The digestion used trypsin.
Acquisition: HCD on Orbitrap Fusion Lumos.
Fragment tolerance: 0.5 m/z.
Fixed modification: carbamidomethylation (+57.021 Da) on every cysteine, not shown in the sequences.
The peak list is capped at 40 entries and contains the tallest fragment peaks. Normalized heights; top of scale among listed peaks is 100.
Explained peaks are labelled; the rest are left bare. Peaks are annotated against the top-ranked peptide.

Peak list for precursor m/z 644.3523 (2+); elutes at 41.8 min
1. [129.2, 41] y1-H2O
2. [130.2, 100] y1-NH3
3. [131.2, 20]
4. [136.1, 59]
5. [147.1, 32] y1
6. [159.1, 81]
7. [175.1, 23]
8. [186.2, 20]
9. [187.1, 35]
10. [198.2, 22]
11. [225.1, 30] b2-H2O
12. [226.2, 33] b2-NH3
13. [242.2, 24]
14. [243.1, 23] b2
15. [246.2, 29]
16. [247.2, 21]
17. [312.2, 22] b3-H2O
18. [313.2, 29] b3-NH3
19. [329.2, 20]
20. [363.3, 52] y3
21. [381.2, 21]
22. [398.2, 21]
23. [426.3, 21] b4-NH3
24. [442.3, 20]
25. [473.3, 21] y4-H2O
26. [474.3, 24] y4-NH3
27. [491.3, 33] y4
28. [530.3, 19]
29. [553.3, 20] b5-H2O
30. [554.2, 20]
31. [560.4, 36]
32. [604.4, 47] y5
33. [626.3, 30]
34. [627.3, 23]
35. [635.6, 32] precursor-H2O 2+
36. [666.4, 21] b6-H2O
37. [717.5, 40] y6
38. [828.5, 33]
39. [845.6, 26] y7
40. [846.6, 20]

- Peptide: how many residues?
  It has 11 residues.

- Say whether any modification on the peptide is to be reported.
  No reportable modification.

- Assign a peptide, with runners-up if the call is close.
  QNSLQLLQSEK
Posterior probability: 0.99

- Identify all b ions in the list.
  b2.